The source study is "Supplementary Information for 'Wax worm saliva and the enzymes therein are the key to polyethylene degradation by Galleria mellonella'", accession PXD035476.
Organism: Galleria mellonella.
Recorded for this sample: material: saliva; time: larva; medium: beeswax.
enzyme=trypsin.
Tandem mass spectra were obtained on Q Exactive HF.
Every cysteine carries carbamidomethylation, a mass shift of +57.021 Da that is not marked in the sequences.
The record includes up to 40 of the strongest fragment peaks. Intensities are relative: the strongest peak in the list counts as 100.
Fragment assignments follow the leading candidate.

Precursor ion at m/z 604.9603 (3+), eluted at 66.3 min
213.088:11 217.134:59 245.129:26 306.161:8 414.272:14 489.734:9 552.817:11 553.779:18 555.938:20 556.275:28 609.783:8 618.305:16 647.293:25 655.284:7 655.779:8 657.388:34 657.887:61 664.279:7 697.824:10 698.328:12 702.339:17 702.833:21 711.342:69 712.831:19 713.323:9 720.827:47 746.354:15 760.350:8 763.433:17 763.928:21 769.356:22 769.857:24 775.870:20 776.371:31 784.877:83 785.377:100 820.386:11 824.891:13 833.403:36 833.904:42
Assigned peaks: 414.27 is y4 | 553.78 is y10++ | 618.31 is y11++ +E | 711.34 is y12++ +W | 784.88 is y13++ +F | 833.40 is y14++ +P | 555.94 is y14+++ | 245.13 is b2 +FP | 609.78 is y11-NH3++ | 702.34 is y12-H2O++ | 702.83 is y12-NH3++ | 775.87 is y13-H2O++ | 776.37 is y13-NH3++ | 824.89 is y14-NH3++ | 217.13 is a2 | 556.28 is y14+++ 13C | 785.38 is y13++ 13C | 833.90 is y14++ 13C
Assignment: FPFWENGEQLIGPLK, carrying a calcium ion in place of two protons (+37.947 Da) at an undetermined site
Probability correct: 0.40
Not ruled out: other, 0.60